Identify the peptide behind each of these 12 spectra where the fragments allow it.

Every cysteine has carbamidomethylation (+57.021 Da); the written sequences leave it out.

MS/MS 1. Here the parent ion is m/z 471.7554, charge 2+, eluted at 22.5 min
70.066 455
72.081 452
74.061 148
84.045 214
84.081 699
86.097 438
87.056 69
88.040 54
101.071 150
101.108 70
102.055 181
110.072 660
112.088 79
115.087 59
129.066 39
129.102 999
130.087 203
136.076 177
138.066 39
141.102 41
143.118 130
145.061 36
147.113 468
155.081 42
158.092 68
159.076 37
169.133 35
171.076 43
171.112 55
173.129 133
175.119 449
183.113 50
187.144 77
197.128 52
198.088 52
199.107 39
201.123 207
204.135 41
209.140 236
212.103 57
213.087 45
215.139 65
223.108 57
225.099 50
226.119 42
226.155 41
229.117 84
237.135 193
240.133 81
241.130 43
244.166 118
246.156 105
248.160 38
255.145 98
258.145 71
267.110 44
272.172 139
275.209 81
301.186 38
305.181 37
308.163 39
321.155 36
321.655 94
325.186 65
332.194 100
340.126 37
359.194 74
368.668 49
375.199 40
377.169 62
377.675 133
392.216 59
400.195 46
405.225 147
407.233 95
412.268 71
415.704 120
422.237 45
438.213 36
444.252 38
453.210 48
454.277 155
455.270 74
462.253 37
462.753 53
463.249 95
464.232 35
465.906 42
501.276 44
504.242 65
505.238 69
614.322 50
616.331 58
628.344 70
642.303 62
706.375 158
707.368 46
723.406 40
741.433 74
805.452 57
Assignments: 72.08 = immonium V; 74.06 = immonium T; 84.08 = immonium K-NH3; 86.10 = immonium L/I; 87.06 = immonium N; 101.11 = immonium K; 110.07 = immonium H; 129.10 = y_1-H2O; 130.09 = y_1-NH3; 147.11 = y_1; 209.14 = a_2; 237.14 = b_2; 240.13 = internal ISG-H2O; 248.16 = y_2; 258.15 = internal ISG; 305.18 = y_3; 359.19 = internal ISGT; 392.22 = y_4; 438.21 = b_4; 462.75 = p-H2O++; 463.25 = p-NH3++; 706.38 = y_7; 805.45 = y_8
Rank 1: HVNSISGTK, very high
Theoretical neutral mass: 941.4930 Da
Protein match: Adenomatous polyposis coli protein (APC, P25054)
Residues the ladder does not order: N3-S4

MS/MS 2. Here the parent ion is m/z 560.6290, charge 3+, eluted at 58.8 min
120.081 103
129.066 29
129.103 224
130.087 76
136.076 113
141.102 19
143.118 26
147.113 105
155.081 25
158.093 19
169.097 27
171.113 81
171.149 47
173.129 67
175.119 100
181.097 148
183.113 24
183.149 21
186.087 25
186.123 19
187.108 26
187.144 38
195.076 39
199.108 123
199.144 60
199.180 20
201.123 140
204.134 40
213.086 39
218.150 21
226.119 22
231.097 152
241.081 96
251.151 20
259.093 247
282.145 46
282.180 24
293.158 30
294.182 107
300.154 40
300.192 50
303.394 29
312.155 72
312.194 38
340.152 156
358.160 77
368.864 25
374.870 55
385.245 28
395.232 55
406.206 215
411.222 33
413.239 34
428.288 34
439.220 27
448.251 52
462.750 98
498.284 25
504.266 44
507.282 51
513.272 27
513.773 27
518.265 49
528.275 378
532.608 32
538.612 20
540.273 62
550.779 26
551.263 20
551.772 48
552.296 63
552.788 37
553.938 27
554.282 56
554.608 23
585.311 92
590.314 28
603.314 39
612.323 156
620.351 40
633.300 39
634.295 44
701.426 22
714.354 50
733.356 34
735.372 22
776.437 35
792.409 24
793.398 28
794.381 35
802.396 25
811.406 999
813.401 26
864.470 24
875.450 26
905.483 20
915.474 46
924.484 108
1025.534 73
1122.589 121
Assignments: 158.09 = y_1-NH3; 171.11 = internal TP-CO; 171.15 = internal VV-CO; 173.13 = internal VT-CO; 175.12 = y_1; 181.10 = internal TP-H2O; 183.11 = internal VT-H2O; 199.11 = internal TP; 199.14 = internal VV; 201.12 = internal VT; 231.10 = a_2; 241.08 = b_2-H2O; 259.09 = b_2; 282.15 = internal TPT-H2O; 282.18 = internal VVT-H2O; 293.16 = y_5++; 294.18 = internal PTL-H2O; 300.15 = internal TPT; 300.19 = internal VVT; 312.19 = internal PTL; 340.15 = b_3-H2O; 358.16 = b_3; 406.21 = y_7++; 413.24 = internal TPTL; 439.22 = b_4-H2O; 448.25 = y_4; 462.75 = y_8++; 504.27 = y_9-H2O++; 513.27 = y_9++; 513.77 = y_9++ isotope; 552.79 = y_10-H2O++; 585.31 = y_5; 603.31 = y_11-H2O++; 612.32 = y_11++; 714.35 = y_6; 793.40 = y_7-H2O; 794.38 = y_7-NH3; 811.41 = y_7; 924.48 = y_8; 1025.53 = y_9; 1122.59 = y_10
Rank 1: EEVVTPTLPEHTATR, very high
Theoretical neutral mass: 1678.8526 Da
Protein match: Isoform 3 of NTF2-related export protein 2 (NXT2, Q9NPJ8-3)
Residues the ladder does not order: T12-T14

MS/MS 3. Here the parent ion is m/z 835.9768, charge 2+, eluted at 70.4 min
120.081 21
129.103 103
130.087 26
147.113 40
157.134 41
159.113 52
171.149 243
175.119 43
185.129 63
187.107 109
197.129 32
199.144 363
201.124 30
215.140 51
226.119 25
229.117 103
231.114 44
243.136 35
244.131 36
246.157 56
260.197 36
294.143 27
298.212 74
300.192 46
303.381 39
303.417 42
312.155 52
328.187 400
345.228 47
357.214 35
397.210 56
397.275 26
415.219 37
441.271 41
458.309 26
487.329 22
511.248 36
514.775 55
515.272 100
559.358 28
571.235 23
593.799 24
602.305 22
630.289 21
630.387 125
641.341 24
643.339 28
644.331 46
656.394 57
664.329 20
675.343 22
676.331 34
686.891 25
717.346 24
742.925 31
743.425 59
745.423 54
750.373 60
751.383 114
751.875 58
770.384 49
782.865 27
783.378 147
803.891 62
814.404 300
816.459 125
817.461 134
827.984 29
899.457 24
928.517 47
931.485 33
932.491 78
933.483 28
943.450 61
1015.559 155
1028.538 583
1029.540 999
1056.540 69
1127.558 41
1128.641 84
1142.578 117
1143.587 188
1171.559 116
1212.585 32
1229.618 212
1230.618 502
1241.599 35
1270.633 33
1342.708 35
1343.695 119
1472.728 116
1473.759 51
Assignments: 129.10 = y_1-H2O; 130.09 = y_1-NH3; 147.11 = y_1; 159.11 = a_2; 187.11 = b_2; 260.20 = y_2; 300.19 = b_3; 397.21 = b_4-H2O; 415.22 = b_4; 487.33 = y_4; 656.39 = b_6; 742.93 = y_13++; 743.43 = b_7; 928.52 = b_9; 1015.56 = y_9; 1128.64 = y_10
Rank 1: SVLDKLSANQQNILK, high
Theoretical neutral mass: 1669.9363 Da
Protein match: Transmembrane protein 33 (TMEM33, P57088)
Residues the ladder does not order: S1-V2, A8-N9, N12-I13

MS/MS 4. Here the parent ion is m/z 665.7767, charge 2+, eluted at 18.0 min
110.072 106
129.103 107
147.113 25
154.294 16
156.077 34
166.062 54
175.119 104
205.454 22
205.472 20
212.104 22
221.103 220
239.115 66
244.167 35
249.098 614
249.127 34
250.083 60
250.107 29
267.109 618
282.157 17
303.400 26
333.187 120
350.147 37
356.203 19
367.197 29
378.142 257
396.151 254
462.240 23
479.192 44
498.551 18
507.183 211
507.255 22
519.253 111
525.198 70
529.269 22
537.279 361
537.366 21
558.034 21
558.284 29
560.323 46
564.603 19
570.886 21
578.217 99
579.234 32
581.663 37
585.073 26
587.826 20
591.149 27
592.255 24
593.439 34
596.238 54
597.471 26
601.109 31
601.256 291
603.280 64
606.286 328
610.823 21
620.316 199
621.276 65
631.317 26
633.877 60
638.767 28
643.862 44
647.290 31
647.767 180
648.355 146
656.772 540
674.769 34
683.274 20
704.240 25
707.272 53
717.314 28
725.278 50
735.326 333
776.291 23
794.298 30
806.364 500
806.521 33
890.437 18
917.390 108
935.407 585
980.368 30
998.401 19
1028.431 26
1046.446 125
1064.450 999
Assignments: 110.07 = immonium H; 175.12 = y_1; 239.12 = a_2; 249.10 = b_2-H2O; 267.11 = b_2; 333.19 = y_3; 378.14 = b_3-H2O; 396.15 = b_3; 507.18 = b_4-H2O; 519.25 = y_5; 525.20 = b_4; 578.22 = b_5-H2O; 592.26 = y_11-H2O++; 596.24 = b_5; 601.26 = y_11++; 606.29 = y_6; 656.77 = p-H2O++; 707.27 = b_6-H2O; 717.31 = y_7-H2O; 725.28 = b_6; 735.33 = y_7; 794.30 = b_7-H2O; 806.36 = y_8; 917.39 = y_9-H2O; 935.41 = y_9; 980.37 = b_9-H2O; 1046.45 = y_10-H2O; 1064.45 = y_10
Rank 1: EHEEAESGEGTR, very high
Theoretical neutral mass: 1329.5433 Da
Protein match: Solute carrier family 12 member 4 (SLC12A4, Q9UP95)
Residues the ladder does not order: G8-E9, G10-T11

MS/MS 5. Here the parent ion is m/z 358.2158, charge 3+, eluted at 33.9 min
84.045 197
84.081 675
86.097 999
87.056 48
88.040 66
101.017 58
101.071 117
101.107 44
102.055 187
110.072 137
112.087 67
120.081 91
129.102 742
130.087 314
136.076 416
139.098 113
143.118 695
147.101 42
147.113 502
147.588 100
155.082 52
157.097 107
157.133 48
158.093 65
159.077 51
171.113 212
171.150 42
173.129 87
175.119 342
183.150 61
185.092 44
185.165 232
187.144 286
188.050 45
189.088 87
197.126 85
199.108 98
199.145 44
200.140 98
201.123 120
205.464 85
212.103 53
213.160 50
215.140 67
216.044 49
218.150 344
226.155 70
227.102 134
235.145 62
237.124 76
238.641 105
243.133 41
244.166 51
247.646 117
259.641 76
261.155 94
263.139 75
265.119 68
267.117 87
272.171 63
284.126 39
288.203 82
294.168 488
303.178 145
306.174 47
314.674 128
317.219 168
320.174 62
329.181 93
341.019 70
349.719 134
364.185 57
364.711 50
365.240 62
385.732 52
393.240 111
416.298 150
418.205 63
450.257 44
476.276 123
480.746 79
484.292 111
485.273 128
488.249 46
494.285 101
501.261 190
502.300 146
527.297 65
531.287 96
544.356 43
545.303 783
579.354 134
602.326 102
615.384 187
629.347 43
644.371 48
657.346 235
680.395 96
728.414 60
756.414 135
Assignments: 84.08 = immonium K-NH3; 101.11 = immonium K; 110.07 = immonium H; 112.09 = immonium R-NH3; 129.10 = y_1-H2O; 130.09 = y_1-NH3; 136.08 = immonium Y; 147.11 = y_1; 147.59 = b_2++; 200.14 = y_2-H2O; 201.12 = y_2-NH3; 218.15 = y_2; 238.64 = b_4-H2O++; 247.65 = b_4++; 294.17 = b_2; 317.22 = y_3; 320.17 = b_5-H2O++; 329.18 = b_5++; 364.19 = internal VTY; 365.24 = a_3; 393.24 = b_3; 450.26 = y_8-NH3++; 476.28 = b_4-H2O; 494.29 = b_4; 579.35 = y_5; 657.35 = b_5; 680.40 = y_6; 756.41 = b_6
Rank 1: RHVTYVVAK, very high
Theoretical neutral mass: 1071.6189 Da
Protein match: pre-rRNA 2'-O-ribose RNA methyltransferase FTSJ3 (FTSJ3, Q8IY81)
Residues the ladder does not order: R1-H2

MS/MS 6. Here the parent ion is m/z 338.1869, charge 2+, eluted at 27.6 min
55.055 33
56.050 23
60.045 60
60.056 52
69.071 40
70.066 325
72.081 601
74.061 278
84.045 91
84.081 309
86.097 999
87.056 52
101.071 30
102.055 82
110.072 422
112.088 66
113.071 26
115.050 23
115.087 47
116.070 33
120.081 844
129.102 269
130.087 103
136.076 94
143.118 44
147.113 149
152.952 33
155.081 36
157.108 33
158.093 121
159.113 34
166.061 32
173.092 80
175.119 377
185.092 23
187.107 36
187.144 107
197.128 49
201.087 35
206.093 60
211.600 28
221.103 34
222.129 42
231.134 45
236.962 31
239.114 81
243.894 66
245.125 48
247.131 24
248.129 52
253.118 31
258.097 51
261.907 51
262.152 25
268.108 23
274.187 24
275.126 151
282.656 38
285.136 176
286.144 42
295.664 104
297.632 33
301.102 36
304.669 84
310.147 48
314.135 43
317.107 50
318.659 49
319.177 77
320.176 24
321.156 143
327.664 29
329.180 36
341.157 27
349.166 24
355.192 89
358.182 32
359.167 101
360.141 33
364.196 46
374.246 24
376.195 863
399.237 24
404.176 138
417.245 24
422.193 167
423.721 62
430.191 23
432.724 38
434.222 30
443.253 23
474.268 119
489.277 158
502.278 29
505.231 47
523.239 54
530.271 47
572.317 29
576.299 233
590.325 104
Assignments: -
Rank 1: none found

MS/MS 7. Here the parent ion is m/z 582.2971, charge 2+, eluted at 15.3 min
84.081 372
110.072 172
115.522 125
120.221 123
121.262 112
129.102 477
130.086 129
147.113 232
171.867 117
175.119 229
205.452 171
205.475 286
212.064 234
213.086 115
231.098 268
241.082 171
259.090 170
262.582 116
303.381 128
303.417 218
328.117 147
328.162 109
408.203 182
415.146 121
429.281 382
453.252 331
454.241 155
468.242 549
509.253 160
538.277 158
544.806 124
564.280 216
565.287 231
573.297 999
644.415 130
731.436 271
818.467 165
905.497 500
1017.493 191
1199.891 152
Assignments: 84.08 = immonium K-NH3; 129.10 = y_1-H2O; 130.09 = y_1-NH3; 147.11 = y_1; 231.10 = a_2; 241.08 = b_2-H2O; 259.09 = b_2; 328.12 = b_3-H2O; 415.15 = b_4-H2O; 429.28 = y_4; 453.25 = y_9++; 509.25 = b_10++; 573.30 = p-H2O++; 644.42 = y_6; 731.44 = y_7; 818.47 = y_8; 905.50 = y_9; 1017.49 = b_10
Rank 1: EESSSSKPGKK, high
Theoretical neutral mass: 1162.5830 Da
Residues the ladder does not order: S6-K7, P8-K10

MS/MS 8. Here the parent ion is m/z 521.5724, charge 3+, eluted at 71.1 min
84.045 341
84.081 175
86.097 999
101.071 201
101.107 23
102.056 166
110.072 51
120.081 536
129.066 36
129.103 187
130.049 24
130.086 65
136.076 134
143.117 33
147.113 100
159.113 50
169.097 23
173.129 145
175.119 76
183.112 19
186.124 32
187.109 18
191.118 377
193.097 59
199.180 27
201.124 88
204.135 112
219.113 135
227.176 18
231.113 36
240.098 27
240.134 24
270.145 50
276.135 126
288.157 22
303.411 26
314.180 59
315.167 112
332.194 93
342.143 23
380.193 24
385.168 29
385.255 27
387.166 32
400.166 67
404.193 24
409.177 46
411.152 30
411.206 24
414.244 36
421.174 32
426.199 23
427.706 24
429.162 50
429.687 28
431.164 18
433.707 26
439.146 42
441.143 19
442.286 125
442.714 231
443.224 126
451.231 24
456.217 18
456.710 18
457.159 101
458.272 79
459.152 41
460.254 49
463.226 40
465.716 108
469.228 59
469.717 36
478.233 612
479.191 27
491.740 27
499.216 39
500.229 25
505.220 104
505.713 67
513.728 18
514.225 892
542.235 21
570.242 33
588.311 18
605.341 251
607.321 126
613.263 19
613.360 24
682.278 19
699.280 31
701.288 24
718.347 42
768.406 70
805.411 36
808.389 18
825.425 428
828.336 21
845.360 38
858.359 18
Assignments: -
Rank 1: no reliable match

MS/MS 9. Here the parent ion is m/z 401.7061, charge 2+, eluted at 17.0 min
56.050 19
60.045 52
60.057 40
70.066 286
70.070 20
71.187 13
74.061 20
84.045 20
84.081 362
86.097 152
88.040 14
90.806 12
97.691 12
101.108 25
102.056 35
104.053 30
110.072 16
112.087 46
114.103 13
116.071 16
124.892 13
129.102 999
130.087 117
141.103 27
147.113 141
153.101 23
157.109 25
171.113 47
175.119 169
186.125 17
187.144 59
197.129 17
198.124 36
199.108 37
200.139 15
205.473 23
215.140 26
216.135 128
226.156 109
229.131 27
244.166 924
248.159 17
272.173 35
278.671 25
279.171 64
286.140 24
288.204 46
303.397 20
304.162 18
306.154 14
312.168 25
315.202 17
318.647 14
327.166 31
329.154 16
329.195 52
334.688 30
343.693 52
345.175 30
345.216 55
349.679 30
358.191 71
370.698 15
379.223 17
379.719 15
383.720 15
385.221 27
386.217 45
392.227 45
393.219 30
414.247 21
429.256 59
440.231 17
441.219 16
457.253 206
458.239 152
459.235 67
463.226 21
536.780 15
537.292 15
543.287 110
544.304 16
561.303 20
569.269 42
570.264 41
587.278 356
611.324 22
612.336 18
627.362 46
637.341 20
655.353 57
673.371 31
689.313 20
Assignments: 60.05 = a_1; 84.05 = immonium E-H2O; 84.08 = immonium K-NH3; 101.11 = immonium K; 102.06 = immonium E; 110.07 = immonium H; 129.10 = y_1-H2O; 130.09 = y_1-NH3; 147.11 = y_1; 198.12 = b_2-H2O; 199.11 = b_2-NH3; 216.14 = b_2; 286.14 = b_3-NH3; 345.18 = y_3-H2O; 349.68 = y_6-NH3++; 358.19 = y_6++; 569.27 = b_5; 587.28 = y_5
Rank 1: SKSHESK, high
Theoretical neutral mass: 801.3981 Da
Residues the ladder does not order: S3-E5

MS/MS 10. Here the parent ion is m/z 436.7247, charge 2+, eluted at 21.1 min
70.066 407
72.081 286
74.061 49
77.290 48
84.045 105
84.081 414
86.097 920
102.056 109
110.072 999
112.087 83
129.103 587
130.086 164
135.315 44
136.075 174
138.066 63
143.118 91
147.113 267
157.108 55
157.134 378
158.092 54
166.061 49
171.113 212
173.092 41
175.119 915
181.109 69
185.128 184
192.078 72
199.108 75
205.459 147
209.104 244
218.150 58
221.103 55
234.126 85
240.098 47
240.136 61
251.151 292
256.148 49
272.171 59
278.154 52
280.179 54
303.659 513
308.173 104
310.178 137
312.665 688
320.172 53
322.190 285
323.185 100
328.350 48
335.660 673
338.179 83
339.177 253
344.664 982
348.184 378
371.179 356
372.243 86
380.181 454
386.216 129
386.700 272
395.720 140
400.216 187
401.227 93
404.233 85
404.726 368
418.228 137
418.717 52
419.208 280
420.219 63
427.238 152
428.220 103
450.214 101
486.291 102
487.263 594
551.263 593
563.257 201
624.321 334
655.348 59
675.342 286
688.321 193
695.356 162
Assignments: 74.06 = immonium T; 86.10 = immonium L/I; 110.07 = immonium H; 112.09 = immonium R-NH3; 157.11 = y_1-H2O; 158.09 = y_1-NH3; 175.12 = y_1; 181.11 = a_2; 209.10 = b_2; 322.19 = b_3; 420.22 = y_4; 551.26 = y_5
Rank 1: HALMSGTR, low

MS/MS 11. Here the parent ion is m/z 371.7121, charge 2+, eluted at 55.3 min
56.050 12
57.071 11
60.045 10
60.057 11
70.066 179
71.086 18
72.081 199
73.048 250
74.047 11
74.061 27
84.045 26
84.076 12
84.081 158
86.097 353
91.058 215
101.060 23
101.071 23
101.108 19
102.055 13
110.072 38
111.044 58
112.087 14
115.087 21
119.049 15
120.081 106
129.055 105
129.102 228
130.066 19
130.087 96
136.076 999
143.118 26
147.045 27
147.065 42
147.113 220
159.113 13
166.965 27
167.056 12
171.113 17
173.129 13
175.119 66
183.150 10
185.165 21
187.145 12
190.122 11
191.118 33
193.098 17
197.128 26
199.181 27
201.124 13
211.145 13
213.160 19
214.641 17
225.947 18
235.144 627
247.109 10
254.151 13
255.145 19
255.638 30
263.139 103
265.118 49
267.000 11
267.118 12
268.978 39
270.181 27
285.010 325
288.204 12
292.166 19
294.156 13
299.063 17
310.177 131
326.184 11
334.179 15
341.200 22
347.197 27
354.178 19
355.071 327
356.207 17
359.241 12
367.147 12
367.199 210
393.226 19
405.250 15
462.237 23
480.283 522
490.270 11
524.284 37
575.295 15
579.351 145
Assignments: -
Rank 1: none found

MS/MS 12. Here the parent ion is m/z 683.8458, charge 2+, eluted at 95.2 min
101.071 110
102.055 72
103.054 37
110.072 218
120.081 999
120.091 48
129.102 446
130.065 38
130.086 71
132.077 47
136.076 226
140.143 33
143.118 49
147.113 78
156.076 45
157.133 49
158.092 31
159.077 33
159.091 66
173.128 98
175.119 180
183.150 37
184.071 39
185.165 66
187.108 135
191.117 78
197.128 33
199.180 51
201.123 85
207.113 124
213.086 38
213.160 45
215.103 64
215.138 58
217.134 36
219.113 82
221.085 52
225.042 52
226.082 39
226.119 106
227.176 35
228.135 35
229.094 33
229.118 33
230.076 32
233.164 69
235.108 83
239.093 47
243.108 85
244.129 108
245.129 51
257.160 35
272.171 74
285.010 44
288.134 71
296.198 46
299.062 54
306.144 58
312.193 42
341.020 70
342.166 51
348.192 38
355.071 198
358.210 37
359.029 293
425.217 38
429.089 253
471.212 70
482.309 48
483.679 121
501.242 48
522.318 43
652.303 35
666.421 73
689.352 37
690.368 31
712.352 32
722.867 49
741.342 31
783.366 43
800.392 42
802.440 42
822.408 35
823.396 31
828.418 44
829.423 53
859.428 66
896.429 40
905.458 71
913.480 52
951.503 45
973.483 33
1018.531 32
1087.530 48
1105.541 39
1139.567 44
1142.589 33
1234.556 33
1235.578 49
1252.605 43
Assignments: -
Rank 1: not identified

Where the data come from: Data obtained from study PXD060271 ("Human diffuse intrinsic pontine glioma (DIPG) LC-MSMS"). Biological source: Homo sapiens. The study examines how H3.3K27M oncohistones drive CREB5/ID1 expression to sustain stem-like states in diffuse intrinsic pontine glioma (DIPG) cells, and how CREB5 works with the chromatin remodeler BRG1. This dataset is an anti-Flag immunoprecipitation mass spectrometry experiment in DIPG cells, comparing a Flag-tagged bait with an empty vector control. Whole cell lysates pulled down with anti-Flag affinity gel; eluates run on SDS-PAGE, Coomassie-stained, all bands excised and in-gel digested; LC-MS/MS on Q Exactive HF; proteins searched against human UniProt at 1% FDR. The proteins were cleaved with trypsin. Instrument = Q Exactive HF; fragmentation = HCD.